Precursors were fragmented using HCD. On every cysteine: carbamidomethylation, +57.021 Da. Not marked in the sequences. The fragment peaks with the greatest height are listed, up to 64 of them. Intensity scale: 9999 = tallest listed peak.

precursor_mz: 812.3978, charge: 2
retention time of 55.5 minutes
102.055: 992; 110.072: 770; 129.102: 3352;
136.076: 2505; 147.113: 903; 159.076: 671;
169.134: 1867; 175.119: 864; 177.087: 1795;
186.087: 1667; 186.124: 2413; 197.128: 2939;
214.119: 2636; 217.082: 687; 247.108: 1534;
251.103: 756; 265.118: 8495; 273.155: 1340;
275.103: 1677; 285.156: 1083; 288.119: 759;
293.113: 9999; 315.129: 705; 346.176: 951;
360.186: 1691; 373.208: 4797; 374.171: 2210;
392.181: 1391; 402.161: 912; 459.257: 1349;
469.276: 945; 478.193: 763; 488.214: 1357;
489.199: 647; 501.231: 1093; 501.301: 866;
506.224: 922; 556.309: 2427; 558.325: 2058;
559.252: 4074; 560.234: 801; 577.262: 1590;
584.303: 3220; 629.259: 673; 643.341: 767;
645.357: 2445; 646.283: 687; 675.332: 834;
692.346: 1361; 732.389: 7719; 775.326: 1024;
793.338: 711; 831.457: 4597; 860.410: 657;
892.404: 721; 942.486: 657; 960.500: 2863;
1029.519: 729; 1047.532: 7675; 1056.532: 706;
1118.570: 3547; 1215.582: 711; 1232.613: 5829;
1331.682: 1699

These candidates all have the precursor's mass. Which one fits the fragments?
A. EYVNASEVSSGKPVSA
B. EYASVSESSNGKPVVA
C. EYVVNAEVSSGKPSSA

Choice A (EYVNASEVSSGKPVSA). Compare the matched b and y ions: 18 for A, 2 for B and 5 for C.

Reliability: 0.99
Fragment ions: a1 (102.055); Y immonium (136.076); y2-H2O (159.076); internal-PV-CO (169.134); y2 (177.087); internal-NA (186.087); internal-GK (186.124); internal-PV (197.128); internal-VN (214.119); internal-SE (217.082); a2 (265.118); internal-SGK (273.155); b2-H2O (275.103); internal-VNA (285.156); internal-ASE (288.119); b2 (293.113); internal-SSGK (360.186); y4 (373.208); b3-H2O (374.171); b3 (392.181); internal-NASE (402.161); b4-H2O (488.214); b4-NH3 (489.199); y5 (501.301); b4 (506.224); y6 (558.325); b5-H2O (559.252); b5-NH3 (560.234); b5 (577.262); y7 (645.357); b6-H2O (646.283); y8 (732.389); b7-H2O (775.326); b7 (793.338); y9 (831.457); b8 (892.404); y10-H2O (942.486); y10 (960.500); y11-H2O (1029.519); y11 (1047.532); y12 (1118.570); y13-NH3 (1215.582); y13 (1232.613); y14 (1331.682)